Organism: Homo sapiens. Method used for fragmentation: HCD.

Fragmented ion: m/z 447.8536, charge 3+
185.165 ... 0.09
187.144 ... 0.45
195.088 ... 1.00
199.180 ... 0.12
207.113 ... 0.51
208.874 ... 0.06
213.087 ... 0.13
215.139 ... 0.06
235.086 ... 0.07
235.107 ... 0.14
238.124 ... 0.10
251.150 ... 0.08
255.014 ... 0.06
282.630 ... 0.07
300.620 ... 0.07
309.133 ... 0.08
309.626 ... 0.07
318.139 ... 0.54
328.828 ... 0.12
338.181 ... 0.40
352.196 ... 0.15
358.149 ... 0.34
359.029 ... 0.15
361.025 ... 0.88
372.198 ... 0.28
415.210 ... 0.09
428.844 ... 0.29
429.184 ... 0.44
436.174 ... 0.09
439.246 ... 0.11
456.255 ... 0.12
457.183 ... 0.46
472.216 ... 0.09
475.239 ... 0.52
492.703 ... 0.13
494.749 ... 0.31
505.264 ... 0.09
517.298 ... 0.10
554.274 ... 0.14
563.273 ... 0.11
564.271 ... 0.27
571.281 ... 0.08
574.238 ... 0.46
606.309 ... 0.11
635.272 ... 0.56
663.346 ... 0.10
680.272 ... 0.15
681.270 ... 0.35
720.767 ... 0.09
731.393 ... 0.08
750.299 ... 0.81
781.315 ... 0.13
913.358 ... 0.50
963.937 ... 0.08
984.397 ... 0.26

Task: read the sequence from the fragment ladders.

For precursor m/z 447.8536 and charge 3+: neutral mass 1340.539 Da.

y-ion ladder, read starting at the C-terminus, from H2O plus a proton (19.018):
y2 338.181: +319.163 = tentatively R + Y, order unknown
y3 475.239: +137.058 = H
y4 635.272: +160.033 = C(+57.02)
y5 750.299: +115.027 = D
y6 913.358: +163.059 = Y
y7 984.397: +71.039 = A
End of the y ladder to MH+: 357.15 = a gap, left open

b series | from N-terminus | start H+ (1.007):
b2 195.088: +194.081 = tentatively G + H, order unknown
b3 358.149: +163.061 = Y
b4 429.184: +71.035 = A

So far the sequence reads [194.081 Da]YAYDC(cam)H[319.163 Da], with masses in place of the unread parts.

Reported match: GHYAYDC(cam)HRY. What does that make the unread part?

- GH: calculated 194.080, observed 194.081
- RY: calculated 319.164, observed 319.163
Calculated mass 1340.536 Da; observed 1340.539 Da.

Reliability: almost certain
Labelled peaks:
- b2+, 195.088
- internal-YA-CO, 207.113
- internal-YA, 235.107
- y3++, 238.124
- y4-NH3++, 309.626
- y4++, 318.139
- y2+, 338.181
- b3+, 358.149
- y9+++, 428.844
- b4+, 429.184
- y6++, 457.183
- y3+, 475.239
- y7++, 492.703
- y8++, 574.238
- y4+, 635.272
- y5+, 750.299
- y6+, 913.358
- y7+, 984.397